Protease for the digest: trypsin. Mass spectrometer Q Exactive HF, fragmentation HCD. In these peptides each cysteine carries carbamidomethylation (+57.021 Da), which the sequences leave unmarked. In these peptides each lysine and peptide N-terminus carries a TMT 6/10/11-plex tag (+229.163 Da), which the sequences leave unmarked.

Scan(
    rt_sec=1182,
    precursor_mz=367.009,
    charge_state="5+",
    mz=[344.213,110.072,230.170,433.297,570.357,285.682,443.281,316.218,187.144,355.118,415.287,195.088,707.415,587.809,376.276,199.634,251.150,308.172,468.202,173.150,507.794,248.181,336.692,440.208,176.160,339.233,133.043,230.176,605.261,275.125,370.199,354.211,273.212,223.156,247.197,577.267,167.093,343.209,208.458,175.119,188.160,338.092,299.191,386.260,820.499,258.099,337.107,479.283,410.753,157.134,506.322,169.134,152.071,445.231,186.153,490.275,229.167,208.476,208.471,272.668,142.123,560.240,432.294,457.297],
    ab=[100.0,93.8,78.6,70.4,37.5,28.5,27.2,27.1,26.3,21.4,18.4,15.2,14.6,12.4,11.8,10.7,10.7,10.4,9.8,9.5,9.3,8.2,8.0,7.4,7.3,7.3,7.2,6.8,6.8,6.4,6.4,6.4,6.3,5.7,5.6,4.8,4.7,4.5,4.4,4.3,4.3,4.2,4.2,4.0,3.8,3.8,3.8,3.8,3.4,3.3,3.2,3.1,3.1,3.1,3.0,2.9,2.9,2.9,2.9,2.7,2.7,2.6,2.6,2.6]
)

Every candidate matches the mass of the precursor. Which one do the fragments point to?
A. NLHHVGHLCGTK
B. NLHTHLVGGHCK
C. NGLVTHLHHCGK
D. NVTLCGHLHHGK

D, peptide NVTLCGHLHHGK.

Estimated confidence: 0.99
Labelled peaks:
110.072: H immonium
133.043: C(cam) immonium
167.093: int GH-CO
195.088: int GH
223.156: int HL-CO
230.170: whole tag
251.150: int HL
275.125: int HH
285.682: y3^2+
308.172: int GHL
316.218: a1
344.213: b1
354.211: y4^2+
355.118: int CGH
376.276: y1
410.753: y5^2+
415.287: a2
433.297: y2
443.281: b2
445.231: int GHLH
468.202: int LCGH
479.283: y6^2+
507.794: y7^2+
570.357: y3
587.809: y8^2+
707.415: y4
820.499: y5